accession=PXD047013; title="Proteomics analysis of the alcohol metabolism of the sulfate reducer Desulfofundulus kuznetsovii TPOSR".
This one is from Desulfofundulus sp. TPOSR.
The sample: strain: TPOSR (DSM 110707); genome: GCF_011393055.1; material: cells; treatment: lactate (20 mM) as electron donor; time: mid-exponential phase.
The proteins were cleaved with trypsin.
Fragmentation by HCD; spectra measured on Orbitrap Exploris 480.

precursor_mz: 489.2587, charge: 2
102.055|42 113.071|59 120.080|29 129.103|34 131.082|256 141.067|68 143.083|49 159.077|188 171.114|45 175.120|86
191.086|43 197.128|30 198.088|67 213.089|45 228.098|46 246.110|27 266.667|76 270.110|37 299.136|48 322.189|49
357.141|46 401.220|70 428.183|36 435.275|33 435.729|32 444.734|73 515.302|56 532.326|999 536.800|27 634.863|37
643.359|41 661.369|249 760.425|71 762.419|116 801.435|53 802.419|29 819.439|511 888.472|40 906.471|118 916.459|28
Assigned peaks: y1 +R (175.120), y2 +F (322.189), y3 +L (435.275), y4 +P (532.326), y4 2+ (266.667), y5 +E (661.369), y6 +T (762.419), y7 +G (819.439), y8 +S (906.471), b2 +AS (159.077), y4-NH3 (515.302), y5-H2O (643.359), y7-H2O (801.435), y7-NH3 (802.419), y7-H2O 2+ (401.220), y8-H2O 2+ (444.734), b2-H2O (141.067), b3-H2O (198.088), b4-H2O (299.136), b5-H2O (428.183), a2 (131.082), int(SGT-H2O) (228.098), int(SGT) (246.110), imm(E) (102.055), imm(F) (120.080)
Interpretation: ASGTEPLFR
Match probability: 99%
Share of listed intensity explained: 84%
Bond coverage: 8 of 8